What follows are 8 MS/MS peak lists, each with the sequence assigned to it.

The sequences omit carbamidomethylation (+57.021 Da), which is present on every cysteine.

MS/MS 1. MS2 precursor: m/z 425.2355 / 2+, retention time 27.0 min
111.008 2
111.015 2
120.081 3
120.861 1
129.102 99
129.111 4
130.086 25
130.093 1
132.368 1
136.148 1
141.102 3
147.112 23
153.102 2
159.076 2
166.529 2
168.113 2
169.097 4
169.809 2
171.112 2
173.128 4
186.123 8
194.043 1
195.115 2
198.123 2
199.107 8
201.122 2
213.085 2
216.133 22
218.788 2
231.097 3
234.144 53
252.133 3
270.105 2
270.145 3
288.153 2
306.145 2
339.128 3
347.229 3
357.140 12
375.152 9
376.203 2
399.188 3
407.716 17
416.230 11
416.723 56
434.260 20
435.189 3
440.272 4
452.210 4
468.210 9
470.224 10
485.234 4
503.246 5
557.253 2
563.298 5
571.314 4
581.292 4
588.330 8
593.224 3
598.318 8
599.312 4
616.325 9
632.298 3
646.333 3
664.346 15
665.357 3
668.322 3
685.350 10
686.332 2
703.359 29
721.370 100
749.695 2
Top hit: KGTESISK (almost certain, 99%)
Labelled peaks: y1 = 147.112 | y2 = 234.144 | y3 = 347.229 | y4 = 434.260 | y5 = 563.298 | y6 = 664.346 | y7 = 721.370 | b2 = 186.123 | b5 = 503.246 | b6 = 616.325 | b7 = 703.359 | y1-H2O = 129.102 | y1-NH3 = 130.086 | y2-H2O = 216.133 | y6-H2O = 646.333 | b2-H2O = 168.113 | b2-NH3 = 169.097 | b3-NH3 = 270.145 | b4-NH3 = 399.188 | b5-H2O = 485.234 | b6-H2O = 598.318 | b7-H2O = 685.350 | b7-NH3 = 686.332 | a6 = 588.330 | prec-H2O^2 = 416.230 | prec-NH3^2 = 416.723 | int. GT = 159.076 | int. SI-CO = 173.128 | int. SI = 201.122 | int. TE-H2O = 213.085 | int. TE = 231.097 | int. SIS = 288.153 | int. GTES = 375.152

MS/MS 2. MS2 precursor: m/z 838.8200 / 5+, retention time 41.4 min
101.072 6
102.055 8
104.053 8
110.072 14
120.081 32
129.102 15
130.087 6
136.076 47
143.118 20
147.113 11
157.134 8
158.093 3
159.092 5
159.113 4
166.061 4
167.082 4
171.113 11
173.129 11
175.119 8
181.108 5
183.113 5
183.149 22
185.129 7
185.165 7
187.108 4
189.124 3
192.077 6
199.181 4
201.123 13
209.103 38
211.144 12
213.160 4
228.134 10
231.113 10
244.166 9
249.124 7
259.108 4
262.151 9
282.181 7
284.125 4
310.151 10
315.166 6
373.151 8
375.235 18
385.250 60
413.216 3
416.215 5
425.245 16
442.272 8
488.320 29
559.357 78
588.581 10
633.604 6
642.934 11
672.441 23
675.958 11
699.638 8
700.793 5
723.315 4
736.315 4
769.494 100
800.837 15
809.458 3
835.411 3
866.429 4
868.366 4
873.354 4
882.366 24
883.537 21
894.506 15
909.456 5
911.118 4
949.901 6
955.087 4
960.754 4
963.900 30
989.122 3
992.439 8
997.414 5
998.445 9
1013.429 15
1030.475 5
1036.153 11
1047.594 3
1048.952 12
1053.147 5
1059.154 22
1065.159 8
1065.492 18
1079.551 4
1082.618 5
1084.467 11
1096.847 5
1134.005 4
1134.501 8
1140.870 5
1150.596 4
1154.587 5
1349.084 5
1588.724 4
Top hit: AHTGEESVADHHEAEYYVAAVYEHPSILSLNPLALISR as its M+1 isotope (highly likely, 90%)
Labelled peaks: y1 = 175.119 | y2 = 262.151 | y3 = 375.235 | y4 = 488.320 | y5 = 559.357 | y6 = 672.441 | y7 = 769.494 | y7^2 = 385.250 | y8 = 883.537 | y8^2 = 442.272 | y20^2 = 1082.618 | y22^3 = 809.458 | b2 = 209.103 | b3 = 310.151 | b10 = 997.414 | b13^2 = 700.793 | b14^2 = 736.315 | b15^2 = 800.837 | b16^2 = 882.366 | b16^3 = 588.581 | b17^2 = 963.900 | b17^3 = 642.934 | b18^2 = 1013.429 | b18^3 = 675.958 | b19^2 = 1048.952 | b19^3 = 699.638 | b20^2 = 1084.467 | b20^3 = 723.315 | b21^2 = 1134.005 | b26^3 = 960.754 | b27^3 = 998.445 | b28^3 = 1036.153 | b29^3 = 1065.159 | b31^3 = 1140.870 | y1-NH3 = 158.093 | b16-H2O^2 = 873.354 | a2 = 181.108 | int. VA-CO = 143.118 | int. LA-CO = 157.134 | int. SV-CO = 159.113 | int. VA = 171.113 | int. SI-CO = 173.129 | int. SI-H2O = 183.113 | int. PL-CO = 183.149 | int. LA = 185.129 | int. SV = 187.108 | int. SI = 201.123 | int. PL = 211.144 | int. LN = 228.134 | int. PLA = 282.181 | int. SLN = 315.166 | E immonium = 102.055 | H immonium = 110.072 | Y immonium = 136.076 | b29^3 isotope = 1065.492 | b21^2 isotope = 1134.501

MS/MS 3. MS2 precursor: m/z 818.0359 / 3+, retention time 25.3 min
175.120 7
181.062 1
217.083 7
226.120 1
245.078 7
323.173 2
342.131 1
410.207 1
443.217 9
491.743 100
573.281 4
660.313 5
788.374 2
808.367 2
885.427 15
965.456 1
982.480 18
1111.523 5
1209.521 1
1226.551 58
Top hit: GSQARHFWQQDEPPQSPWDR (highly likely, 90%)
Labelled peaks: y1 = 175.120 | y4 = 573.281 | y5 = 660.313 | y6 = 788.374 | y7 = 885.427 | y7^2 = 443.217 | y8 = 982.480 | y8^2 = 491.743 | y9 = 1111.523 | y10 = 1226.551 | y8-NH3 = 965.456 | y10-NH3 = 1209.521 | int. DE-CO = 217.083 | int. PQ = 226.120 | int. DE = 245.078 | int. PPQ = 323.173 | int. DEP = 342.131 | int. PPQS = 410.207

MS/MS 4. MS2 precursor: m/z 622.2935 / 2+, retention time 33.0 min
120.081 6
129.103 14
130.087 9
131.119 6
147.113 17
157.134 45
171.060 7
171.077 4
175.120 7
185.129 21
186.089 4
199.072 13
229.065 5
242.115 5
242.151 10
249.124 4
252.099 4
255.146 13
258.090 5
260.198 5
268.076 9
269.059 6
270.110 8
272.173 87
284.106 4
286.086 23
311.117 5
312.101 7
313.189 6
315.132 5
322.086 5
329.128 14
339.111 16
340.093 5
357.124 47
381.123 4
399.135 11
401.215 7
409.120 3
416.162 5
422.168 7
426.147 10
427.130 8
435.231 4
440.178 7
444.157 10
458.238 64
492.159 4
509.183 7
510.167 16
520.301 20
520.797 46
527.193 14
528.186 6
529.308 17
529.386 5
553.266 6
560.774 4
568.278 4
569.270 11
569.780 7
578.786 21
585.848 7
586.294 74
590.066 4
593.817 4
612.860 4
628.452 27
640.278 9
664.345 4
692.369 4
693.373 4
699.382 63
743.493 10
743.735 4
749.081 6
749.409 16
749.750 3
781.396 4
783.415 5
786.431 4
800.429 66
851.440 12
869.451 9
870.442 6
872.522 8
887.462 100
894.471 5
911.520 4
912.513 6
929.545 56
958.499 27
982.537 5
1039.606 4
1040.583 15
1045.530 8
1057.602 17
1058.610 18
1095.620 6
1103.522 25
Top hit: [Acetyl]-GEGASTLQGEPR (highly likely, 90%)
Labelled peaks: y1 = 175.120 | y2 = 272.173 | y3 = 401.215 | y4 = 458.238 | y5 = 586.294 | y6 = 699.382 | y7 = 800.429 | y8 = 887.462 | y9 = 958.499 | y2-NH3 = 255.146 | y5-NH3 = 569.270 | y8-H2O = 869.451 | y8-NH3 = 870.442 | y8-H2O^2 = 435.231 | int. QGE = 315.132

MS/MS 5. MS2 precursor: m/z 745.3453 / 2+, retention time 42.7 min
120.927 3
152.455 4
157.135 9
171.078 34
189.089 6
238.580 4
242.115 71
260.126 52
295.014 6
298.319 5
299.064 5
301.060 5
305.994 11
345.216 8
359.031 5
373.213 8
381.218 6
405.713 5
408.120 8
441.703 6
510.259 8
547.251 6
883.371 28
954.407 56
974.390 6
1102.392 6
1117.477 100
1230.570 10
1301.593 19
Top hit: STAIYADEEEFSK (almost certain, 99%)
Labelled peaks: y3 = 381.218 | y4 = 510.259 | y7 = 883.371 | y8 = 954.407 | y9 = 1117.477 | y10 = 1230.570 | y11 = 1301.593 | b2 = 189.089 | b3 = 260.126 | b4 = 373.213 | b2-H2O = 171.078 | b3-H2O = 242.115 | a4 = 345.216

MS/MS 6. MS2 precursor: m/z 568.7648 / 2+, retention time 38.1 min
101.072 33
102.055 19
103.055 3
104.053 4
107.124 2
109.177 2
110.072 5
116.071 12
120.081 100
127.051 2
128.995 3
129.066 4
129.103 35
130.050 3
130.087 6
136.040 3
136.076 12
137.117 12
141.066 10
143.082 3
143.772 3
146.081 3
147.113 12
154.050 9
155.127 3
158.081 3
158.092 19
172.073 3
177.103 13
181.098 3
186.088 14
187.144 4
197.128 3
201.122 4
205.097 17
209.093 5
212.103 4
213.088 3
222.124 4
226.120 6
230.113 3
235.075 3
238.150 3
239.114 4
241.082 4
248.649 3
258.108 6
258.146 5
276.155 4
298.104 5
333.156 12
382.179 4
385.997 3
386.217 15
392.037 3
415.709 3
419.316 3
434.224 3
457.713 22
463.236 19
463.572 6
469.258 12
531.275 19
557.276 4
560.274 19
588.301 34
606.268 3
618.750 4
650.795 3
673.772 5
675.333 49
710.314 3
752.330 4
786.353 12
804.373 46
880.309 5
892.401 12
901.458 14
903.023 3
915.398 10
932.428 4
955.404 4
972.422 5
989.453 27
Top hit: FGQESGPSAEK (almost certain, 99%)
Labelled peaks: y1 = 147.113 | y2 = 276.155 | y4 = 434.224 | y5 = 531.275 | y6 = 588.301 | y7 = 675.333 | y8 = 804.373 | y9 = 932.428 | y10 = 989.453 | b2 = 205.097 | b3 = 333.156 | y1-H2O = 129.103 | y1-NH3 = 130.087 | y2-H2O = 258.146 | y9-NH3 = 915.398 | y9-H2O^2 = 457.713 | a2 = 177.103 | int. GQ-CO = 158.092 | int. GQ = 186.088 | int. QE-CO = 230.113 | int. QE = 258.108 | Q immonium = 101.072 | E immonium = 102.055 | F immonium = 120.081

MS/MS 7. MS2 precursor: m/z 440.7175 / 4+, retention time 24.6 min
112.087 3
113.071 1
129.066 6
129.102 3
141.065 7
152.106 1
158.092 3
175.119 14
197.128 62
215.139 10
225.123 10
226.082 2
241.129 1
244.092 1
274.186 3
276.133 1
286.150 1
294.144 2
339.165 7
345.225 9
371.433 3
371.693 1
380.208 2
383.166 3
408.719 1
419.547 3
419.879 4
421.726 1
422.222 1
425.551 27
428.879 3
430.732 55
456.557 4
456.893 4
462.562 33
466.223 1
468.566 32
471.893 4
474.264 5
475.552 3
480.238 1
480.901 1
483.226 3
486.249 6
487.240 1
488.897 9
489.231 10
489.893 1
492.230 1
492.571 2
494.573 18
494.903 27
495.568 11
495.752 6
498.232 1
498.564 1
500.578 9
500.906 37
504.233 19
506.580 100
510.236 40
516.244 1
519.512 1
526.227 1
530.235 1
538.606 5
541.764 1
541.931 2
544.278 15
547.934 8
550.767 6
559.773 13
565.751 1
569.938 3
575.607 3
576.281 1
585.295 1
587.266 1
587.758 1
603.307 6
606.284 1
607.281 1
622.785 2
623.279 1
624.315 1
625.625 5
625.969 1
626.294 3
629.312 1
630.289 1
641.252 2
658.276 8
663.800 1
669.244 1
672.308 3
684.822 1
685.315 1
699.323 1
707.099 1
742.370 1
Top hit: ELNEREETREEAVR (almost certain, 99%)
Labelled peaks: y1 = 175.119 | y2 = 274.186 | y3 = 345.225 | y4 = 474.264 | y5 = 603.307 | y6^2 = 380.208 | y7^2 = 430.732 | y9^2 = 559.773 | y10^3 = 425.551 | y11^3 = 468.566 | y12^3 = 506.580 | y13^3 = 544.278 | y1-NH3 = 158.092 | y5-H2O = 585.295 | y6-NH3^2 = 371.693 | y7-H2O^2 = 421.726 | y7-NH3^2 = 422.222 | y8-H2O^2 = 486.249 | y9-H2O^2 = 550.767 | y10-NH3^2 = 629.312 | b2-H2O = 225.123 | b3-H2O = 339.165 | a2 = 215.139 | int. NE-H2O = 226.082 | int. NE = 244.092 | int. ER = 286.150 | R-NH3 immonium = 112.087

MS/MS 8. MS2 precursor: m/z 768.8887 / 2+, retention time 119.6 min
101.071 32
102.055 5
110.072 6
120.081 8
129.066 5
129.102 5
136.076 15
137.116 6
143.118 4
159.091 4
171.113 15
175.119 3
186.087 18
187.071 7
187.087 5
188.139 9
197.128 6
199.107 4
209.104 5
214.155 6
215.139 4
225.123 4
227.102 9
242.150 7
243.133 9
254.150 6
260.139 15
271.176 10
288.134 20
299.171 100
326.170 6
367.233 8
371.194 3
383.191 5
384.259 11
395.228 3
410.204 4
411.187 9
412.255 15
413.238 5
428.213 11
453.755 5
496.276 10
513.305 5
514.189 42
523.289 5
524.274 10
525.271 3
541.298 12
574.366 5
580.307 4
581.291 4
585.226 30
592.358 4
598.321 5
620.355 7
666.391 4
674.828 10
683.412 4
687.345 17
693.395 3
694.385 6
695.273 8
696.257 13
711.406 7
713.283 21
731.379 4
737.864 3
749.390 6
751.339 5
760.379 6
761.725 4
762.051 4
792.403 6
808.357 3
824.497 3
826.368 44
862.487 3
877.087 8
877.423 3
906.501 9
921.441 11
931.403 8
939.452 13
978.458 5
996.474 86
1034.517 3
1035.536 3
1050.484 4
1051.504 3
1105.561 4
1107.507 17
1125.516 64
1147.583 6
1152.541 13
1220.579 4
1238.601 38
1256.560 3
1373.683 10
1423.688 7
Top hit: LGQLEGLLQAHGDEG (almost certain, 99%)
Labelled peaks: y5 = 514.189 | y6 = 585.226 | y7 = 713.283 | y8 = 826.368 | y9 = 939.452 | y10 = 996.474 | y11 = 1125.516 | y12 = 1238.601 | y14 = 1423.688 | b2 = 171.113 | b3 = 299.171 | b4 = 412.255 | b5 = 541.298 | b6 = 598.321 | b7 = 711.406 | y2-H2O = 187.071 | y7-H2O = 695.273 | y7-NH3 = 696.257 | y8-H2O = 808.357 | y9-H2O = 921.441 | y10-H2O = 978.458 | y11-H2O = 1107.507 | y12-H2O = 1220.579 | y13-H2O^2 = 674.828 | b4-NH3 = 395.228 | b5-H2O = 523.289 | b5-NH3 = 524.274 | b6-H2O = 580.307 | b6-NH3 = 581.291 | b7-H2O = 693.395 | a2 = 143.118 | a3 = 271.176 | a4 = 384.259 | a5 = 513.305 | a7 = 683.412 | prec-NH3^2 = 760.379 | int. GQ = 186.087 | int. AH = 209.104 | int. QL-CO = 214.155 | int. LE-CO = 215.139 | int. LE-H2O = 225.123 | int. QL = 242.150 | int. LE = 243.133 | int. QLE = 371.194 | int. LEGL = 413.238 | int. GQLE = 428.213 | Q immonium = 101.071 | E immonium = 102.055 | H immonium = 110.072

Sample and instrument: Organism of origin: Homo sapiens. Fragmentation = HCD.